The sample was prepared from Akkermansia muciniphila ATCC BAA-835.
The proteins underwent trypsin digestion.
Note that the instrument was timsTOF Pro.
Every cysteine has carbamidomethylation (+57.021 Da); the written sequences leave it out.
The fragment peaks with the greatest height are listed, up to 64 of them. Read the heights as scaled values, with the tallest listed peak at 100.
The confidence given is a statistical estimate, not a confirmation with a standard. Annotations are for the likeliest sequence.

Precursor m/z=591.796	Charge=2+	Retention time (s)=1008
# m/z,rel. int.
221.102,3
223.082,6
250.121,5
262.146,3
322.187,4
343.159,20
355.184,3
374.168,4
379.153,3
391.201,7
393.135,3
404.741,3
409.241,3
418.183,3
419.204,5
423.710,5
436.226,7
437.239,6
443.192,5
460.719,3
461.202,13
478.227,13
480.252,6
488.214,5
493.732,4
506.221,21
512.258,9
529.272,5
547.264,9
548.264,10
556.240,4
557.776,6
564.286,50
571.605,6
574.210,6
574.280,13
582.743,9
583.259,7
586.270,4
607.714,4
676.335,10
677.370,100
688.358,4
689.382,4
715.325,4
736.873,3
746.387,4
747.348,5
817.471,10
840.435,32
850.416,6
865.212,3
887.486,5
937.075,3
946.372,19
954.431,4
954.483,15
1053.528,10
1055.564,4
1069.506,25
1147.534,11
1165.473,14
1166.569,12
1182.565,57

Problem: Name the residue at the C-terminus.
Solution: R = arginine.

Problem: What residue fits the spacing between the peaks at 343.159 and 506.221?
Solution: The peaks are 163.062 apart, matching tyrosine (Y) with residue mass 163.063.

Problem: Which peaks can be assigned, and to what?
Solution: 322.187 = y2, 343.159 = b3, 419.204 = y3-NH3, 436.226 = y3, 478.227 = a4, 488.214 = b4-H2O, 506.221 = b4, 547.264 = y4-NH3, 564.286 = y4, 677.370 = y5, 840.435 = y6, 954.483 = y7, 1069.506 = y8

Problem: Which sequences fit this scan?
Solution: LDNYLQNFR - 99%

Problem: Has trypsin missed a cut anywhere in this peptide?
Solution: Zero missed sites.